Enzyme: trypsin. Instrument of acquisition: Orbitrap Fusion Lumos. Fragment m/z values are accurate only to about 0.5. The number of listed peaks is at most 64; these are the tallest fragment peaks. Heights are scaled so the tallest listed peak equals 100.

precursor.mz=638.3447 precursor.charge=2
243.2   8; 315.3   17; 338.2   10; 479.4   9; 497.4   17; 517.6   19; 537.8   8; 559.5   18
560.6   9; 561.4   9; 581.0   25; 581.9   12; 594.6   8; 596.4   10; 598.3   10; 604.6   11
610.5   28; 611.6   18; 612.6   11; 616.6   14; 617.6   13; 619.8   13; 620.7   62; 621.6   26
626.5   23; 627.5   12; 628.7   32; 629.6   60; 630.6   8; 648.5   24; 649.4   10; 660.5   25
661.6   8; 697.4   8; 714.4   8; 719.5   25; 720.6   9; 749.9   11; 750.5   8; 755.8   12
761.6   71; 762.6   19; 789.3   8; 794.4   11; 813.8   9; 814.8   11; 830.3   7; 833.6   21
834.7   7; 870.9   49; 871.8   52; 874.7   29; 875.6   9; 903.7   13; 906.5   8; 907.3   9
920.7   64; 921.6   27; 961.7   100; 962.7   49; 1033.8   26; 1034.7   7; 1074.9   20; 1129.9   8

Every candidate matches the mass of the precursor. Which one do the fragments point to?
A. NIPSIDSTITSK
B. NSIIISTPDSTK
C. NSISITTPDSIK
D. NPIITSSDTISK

It's C: NSISITTPDSIK. The matched b and y ions number 2 for A, 8 for B, 12 for C and 3 for D.

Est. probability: 0.99
Ion assignments:
315.3,b3
497.4,b5-H2O
537.8,y10++
559.5,y5
616.6,b6
629.6,parent-H2O++
660.5,y6
661.6,y6 13C
761.6,y7
762.6,y7 13C
874.7,y8
875.6,y8 13C
961.7,y9
962.7,y9 13C
1074.9,y10
1129.9,b11